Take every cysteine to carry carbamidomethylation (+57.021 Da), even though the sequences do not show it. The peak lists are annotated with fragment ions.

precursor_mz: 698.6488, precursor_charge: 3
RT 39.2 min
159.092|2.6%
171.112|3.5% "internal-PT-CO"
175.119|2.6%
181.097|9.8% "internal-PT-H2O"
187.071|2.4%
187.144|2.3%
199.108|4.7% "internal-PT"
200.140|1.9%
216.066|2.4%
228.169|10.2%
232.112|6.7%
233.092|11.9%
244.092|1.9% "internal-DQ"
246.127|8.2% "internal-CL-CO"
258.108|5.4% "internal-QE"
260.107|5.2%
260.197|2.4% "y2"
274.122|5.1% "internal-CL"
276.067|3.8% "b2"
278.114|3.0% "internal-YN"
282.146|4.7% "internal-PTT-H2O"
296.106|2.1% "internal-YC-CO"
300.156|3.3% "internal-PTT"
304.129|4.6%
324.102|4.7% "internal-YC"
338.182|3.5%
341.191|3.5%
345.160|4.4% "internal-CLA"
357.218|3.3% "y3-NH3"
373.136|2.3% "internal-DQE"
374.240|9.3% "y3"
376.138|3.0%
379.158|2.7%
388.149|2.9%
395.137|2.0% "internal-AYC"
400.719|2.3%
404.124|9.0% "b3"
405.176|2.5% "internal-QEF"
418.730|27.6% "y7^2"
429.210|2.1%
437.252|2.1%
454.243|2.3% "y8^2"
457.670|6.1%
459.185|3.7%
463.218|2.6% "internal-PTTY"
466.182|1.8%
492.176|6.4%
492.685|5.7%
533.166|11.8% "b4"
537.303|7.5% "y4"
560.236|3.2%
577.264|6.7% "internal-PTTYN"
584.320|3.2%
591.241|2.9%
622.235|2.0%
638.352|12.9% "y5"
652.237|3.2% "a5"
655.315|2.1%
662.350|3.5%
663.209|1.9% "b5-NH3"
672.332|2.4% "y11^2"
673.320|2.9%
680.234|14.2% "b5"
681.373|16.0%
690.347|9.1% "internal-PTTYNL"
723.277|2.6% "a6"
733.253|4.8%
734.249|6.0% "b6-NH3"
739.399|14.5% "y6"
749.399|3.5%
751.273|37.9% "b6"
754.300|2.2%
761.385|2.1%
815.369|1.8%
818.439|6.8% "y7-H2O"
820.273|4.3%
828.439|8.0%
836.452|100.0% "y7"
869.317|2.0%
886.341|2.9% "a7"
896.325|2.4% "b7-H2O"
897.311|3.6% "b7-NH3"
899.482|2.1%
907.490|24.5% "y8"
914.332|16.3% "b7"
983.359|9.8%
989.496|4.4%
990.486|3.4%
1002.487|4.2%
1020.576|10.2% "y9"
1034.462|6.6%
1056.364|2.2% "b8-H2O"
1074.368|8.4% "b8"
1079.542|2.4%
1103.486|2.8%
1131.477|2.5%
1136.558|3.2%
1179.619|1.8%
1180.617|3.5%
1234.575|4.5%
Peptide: CDQEFAYCLAPTTYNLK
P(correct): 0.99
Monoisotopic mass: 2092.9234 Da; Intensity explained: 67%; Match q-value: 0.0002; Neutral mass: 2092.925 Da; Residues whose order the peaks leave open: C1-D2, L16-K17

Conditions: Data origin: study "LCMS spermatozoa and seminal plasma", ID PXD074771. Sample from Equus caballus. The protease used was trypsin. Measured on Q Exactive HF (HCD).